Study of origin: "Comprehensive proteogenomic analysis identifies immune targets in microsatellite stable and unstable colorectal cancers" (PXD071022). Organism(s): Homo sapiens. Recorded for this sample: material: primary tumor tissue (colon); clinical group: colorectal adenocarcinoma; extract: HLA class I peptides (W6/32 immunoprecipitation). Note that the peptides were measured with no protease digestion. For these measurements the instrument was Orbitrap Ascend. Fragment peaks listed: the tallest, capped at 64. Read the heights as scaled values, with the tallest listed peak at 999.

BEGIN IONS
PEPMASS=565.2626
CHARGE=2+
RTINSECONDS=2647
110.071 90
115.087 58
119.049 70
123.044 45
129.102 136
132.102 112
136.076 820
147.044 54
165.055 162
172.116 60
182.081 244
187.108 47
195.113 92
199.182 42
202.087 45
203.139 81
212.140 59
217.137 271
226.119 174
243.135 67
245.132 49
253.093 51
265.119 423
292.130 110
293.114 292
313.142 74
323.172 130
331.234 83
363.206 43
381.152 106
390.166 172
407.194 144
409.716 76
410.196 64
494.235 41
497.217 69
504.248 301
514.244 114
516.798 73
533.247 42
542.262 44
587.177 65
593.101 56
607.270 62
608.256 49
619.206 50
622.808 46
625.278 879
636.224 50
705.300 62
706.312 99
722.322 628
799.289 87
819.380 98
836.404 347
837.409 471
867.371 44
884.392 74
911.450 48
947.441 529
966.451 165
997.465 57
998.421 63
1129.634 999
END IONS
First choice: YEDNNYKAL
Probability: 0.99
Close rivals: none close
PTMs: none | Theoretical neutral mass: 1128.5088 Da | Share of listed intensity explained: 26% | Order not fixed by the main ion series: D3-N5
Annotated peaks: y1 132.102, imm Y 136.076, y2 203.139, a2 265.119, b2 293.114, y3 331.234, b5-17 619.206, b5 636.224, b6 799.289, y7 837.409, y8 966.451, b8 998.421
Likely also present: MLDHQPPQY, 2+, precursor 564.76. Ions: y1 182.081, b2 245.132, y3 407.194, b4 497.217, y4 504.248, b5 625.278, b7 819.380, y7 884.392, b8 947.441